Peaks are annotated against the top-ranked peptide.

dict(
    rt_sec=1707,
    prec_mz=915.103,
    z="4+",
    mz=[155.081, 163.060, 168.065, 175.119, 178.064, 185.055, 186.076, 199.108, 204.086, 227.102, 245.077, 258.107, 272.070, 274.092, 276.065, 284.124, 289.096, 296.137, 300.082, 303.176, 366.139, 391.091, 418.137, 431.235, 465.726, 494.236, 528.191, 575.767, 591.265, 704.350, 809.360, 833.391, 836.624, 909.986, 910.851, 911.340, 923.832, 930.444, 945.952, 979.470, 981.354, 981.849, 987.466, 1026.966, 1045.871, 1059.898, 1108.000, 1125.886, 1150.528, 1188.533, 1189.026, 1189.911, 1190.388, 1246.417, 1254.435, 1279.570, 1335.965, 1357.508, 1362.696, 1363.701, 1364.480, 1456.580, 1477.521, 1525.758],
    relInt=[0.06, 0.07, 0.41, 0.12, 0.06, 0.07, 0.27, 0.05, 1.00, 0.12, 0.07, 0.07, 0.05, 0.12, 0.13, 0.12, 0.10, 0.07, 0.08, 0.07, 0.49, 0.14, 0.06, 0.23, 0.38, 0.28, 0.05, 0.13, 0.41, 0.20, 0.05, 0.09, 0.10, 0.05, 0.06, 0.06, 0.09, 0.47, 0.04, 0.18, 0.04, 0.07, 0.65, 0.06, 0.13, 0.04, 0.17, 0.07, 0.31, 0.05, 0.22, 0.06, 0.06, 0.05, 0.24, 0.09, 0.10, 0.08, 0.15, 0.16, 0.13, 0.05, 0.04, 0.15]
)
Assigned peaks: 175.119 = y1, 303.176 = y2, 431.235 = y4, 591.265 = y5, 296.137 = y5++, 704.350 = y6, 833.391 = y7, 930.444 = y8, 465.726 = y8++, 987.466 = y9, 494.236 = y9++, 1150.528 = y10, 575.767 = y10++, 1279.570 = y11, 276.065 = b2, 391.091 = b3, 1357.508 = b13, 923.832 = b17++, 981.354 = b18++, 1045.871 = b19++, 1125.886 = b20++, 1189.911 = b21++, 1254.435 = b22++, 1335.965 = b23++, 1364.480 = b24++, 1477.521 = b26++, 910.851 = precursor-NH3++++, 155.081 = int. PG, 199.108 = int. PE-CO, 227.102 = int. PE, 245.077 = int. DE, 258.107 = int. QE, 284.124 = int. GPE, 289.096 = int. C(cam)Q, 418.137 = int. EC(cam)Q, 981.849 = b18++ isotope
Likeliest peptide: DC(cam)DPGYHAGPEGTC(cam)DDVDEC(cam)QEYGPEIC(cam)GAQR
Match probability: 0.99
PTMs: carbamidomethylation on C2, carbamidomethylation on C14, carbamidomethylation on C20 and carbamidomethylation on C28
Elemental formula: C146H213N43O60S4
Monoisotopic mass: 3656.3821 Da
Matched intensity: 56%
Measured neutral mass: 3656.383 Da
Order not fixed by the main ion series: D1-C2, P4-T13, C14-V17, G29-A30

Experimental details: The protease here was trypsin. The peptide ions were fragmented by HCD.